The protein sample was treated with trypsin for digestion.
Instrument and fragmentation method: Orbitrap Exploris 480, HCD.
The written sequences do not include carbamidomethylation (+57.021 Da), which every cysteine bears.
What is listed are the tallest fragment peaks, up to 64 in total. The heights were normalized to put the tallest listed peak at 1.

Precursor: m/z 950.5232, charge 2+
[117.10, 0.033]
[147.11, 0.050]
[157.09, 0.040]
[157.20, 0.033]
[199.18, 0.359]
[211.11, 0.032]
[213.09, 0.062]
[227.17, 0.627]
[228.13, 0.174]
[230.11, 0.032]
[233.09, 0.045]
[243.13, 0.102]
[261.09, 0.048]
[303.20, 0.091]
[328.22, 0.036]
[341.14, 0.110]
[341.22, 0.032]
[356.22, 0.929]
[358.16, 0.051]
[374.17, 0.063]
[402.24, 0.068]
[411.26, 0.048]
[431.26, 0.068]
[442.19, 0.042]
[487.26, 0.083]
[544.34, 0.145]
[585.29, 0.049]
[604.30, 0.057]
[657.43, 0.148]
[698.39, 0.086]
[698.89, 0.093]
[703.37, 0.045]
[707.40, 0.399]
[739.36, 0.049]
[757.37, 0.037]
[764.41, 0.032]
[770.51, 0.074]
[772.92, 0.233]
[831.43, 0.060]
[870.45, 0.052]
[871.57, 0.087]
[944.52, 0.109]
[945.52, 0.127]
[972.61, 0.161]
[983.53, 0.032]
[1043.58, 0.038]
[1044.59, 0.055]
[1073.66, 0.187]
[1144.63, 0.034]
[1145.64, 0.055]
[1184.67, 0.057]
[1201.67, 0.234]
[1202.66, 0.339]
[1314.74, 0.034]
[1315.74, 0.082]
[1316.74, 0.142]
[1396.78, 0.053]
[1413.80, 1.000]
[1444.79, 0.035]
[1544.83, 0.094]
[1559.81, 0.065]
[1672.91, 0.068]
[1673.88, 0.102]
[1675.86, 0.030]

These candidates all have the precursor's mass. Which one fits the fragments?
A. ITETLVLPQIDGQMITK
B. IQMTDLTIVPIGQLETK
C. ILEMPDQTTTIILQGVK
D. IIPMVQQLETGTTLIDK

Candidate C.

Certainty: 0.99
What each peak is: 1413.80 = y13, 356.22 = b3, 227.17 = b2, 707.40 = y13++, 199.18 = a2, 772.92 = y14++, 1073.66 = y10, 972.61 = y9, 657.43 = y6, 544.34 = y5, 1316.74 = y12, 341.14 = int PDQ, 1673.88 = y15, 243.13 = int LE, 1544.83 = y14, 698.89 = y13-NH3++, 303.20 = y3, 698.39 = y13-H2O++, 487.26 = b4, 770.51 = y7, 431.26 = y4, 374.17 = int LEM, 213.09 = int PD, 1396.78 = y13-NH3, 147.11 = y1, 261.09 = int EM, 233.09 = int EM-CO, 442.19 = int PDQT, 328.22 = a3, 230.11 = int QT, 764.41 = y14-NH3++
Apparently also in the isolation window: VQLDEIGTVLQVSDGVAR, 2+, precursor 950.01. Ions: 228.13 = b2, 341.22 = b3, 402.24 = y4, 585.29 = b5, 604.30 = y6, 703.37 = y7, 831.43 = y8, 944.52 = y9, 1043.58 = y10, 1144.63 = y11, 1314.74 = y13